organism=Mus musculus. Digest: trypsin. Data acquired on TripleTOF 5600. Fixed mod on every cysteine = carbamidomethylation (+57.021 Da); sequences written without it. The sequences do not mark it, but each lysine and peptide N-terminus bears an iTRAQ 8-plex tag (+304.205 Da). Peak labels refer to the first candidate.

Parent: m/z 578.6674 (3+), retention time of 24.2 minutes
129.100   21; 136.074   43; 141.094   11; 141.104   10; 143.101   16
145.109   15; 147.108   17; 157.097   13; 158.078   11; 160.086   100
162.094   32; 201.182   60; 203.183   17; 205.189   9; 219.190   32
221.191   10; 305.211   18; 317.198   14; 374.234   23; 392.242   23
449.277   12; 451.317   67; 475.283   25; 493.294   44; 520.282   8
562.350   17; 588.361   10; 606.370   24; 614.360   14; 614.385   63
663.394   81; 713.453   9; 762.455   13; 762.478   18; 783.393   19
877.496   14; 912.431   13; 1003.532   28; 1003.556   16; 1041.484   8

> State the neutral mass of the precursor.
1732.980 Da, which is the difference m/z − 1.00728 multiplied by 3.

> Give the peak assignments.
451.317 = y1, 614.385 = y2, 713.453 = y3, 392.242 = b1, 493.294 = b2, 606.370 = b3, 663.394 = b4, 762.455 = b5, 877.496 = b6, 475.283 = b2-H2O, 588.361 = b3-H2O, 1003.532 = b8-H2O, 129.100 = internal GV-CO, 157.097 = internal GV, 136.074 = imm(Y), 305.211 = intact tag

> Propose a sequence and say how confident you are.
STIGVDGSVYK
Probability correct: 99%

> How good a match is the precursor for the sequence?
The calculated m/z is 578.6680, so the error is -1.0 ppm.